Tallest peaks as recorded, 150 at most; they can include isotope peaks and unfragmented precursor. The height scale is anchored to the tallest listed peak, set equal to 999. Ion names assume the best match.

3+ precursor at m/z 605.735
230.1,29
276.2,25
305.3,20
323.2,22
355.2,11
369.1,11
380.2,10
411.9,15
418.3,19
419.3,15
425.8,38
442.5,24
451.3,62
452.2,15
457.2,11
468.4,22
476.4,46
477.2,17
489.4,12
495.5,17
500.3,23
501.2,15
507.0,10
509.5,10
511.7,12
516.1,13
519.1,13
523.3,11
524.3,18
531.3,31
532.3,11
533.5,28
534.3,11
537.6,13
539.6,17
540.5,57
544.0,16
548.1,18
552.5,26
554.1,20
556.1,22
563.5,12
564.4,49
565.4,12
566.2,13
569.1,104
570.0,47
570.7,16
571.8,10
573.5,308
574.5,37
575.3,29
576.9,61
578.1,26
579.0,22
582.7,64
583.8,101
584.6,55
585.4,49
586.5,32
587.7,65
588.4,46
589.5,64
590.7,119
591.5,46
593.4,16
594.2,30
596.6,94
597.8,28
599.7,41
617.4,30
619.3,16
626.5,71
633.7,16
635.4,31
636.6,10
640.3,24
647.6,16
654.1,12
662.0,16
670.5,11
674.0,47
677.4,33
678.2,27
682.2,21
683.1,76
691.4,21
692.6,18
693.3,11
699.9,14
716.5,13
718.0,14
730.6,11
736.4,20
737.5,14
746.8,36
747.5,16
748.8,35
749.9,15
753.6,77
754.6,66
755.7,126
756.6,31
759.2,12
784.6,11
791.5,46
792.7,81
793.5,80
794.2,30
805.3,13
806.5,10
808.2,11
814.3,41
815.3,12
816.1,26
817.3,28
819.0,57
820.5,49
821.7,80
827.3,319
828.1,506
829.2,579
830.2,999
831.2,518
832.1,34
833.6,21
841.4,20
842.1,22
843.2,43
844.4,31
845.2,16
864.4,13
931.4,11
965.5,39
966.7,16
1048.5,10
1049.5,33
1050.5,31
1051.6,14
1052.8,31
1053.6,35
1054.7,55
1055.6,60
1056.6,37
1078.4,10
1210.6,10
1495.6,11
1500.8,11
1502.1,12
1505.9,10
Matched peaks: 451.3 y1, 564.4 y2, 635.4 y3, 736.4 y4, 965.5 y6, 590.7 b5++, 626.5 b6++, 683.1 b7++, 452.2 y1 iso1, 565.4 y2 iso1, 636.6 y3 iso1, 966.7 y6 iso1
Call: [TMTpro]-K[TMTpro]ITQTALK[TMTpro]
Est. probability: 0.90
Modified residues: a TMTpro tag on the N-terminus, a TMTpro tag on K1 and a TMTpro tag on K8; Elemental formula: C64[13C]21H150N14[15N]6O21; Theoretical neutral mass: 1814.1811 Da; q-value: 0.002; Neutral mass: 1814.183 Da; Residues whose order the peaks leave open: K1-I2, T3-Q4

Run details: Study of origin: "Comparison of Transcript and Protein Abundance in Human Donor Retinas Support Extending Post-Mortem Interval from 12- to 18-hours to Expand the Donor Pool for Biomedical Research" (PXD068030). Sample: Homo sapiens. Sample details: material: retina (macular punch inferior to fovea); mixed in multiplex: post-mortem interval 12 h and 18 h, 7 donors; fraction: high pH fraction 35% acetonitrile. The enzyme used for digestion was trypsin. These are CID spectra acquired on Orbitrap Eclipse. Fragment tolerance: 0.5 m/z.